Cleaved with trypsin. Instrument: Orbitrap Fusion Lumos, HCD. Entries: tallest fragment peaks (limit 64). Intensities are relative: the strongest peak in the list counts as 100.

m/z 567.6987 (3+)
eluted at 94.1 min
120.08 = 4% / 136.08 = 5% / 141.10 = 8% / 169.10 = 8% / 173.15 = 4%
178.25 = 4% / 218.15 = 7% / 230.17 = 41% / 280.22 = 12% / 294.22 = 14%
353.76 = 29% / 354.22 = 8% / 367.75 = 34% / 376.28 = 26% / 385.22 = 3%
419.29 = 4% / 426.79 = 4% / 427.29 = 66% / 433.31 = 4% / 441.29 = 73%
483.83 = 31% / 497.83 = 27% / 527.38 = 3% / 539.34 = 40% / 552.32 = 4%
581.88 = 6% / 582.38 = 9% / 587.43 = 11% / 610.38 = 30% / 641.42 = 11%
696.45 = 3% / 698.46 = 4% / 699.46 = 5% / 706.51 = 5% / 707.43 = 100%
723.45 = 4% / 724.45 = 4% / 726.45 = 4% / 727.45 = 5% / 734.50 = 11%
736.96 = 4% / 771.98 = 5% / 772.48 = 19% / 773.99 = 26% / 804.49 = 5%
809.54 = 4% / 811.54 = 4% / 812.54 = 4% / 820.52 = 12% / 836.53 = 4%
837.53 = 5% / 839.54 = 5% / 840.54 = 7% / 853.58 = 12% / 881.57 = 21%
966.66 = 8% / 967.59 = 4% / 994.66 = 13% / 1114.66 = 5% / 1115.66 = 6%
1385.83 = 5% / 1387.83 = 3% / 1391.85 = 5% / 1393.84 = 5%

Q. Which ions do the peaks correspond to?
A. y1 = 376.28, y2 = 539.34, y3 = 610.38, y4 = 707.43, y4^2+ = 354.22, y5 = 820.52, y6 = 967.59, y7 = 1114.66, b1 = 587.43, b1^2+ = 294.22, b2 = 734.50, b2^2+ = 367.75, b3 = 881.57, b3^2+ = 441.29, b4 = 994.66, b4^2+ = 497.83, b6^2+ = 581.88, a2 = 706.51, a3 = 853.58, a4 = 966.66, internal PA-CO = 141.10, internal PA = 169.10, imm F = 120.08, imm Y = 136.08, cleaved tag = 230.17, y7 iso1 = 1115.66

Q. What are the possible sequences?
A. [TMT6plex]-K[TMT6plex]FFLPAYK[TMT6plex]
Confidence in the match: confident

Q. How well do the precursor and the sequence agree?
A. Error +6.4 ppm vs. calculated m/z 567.6951.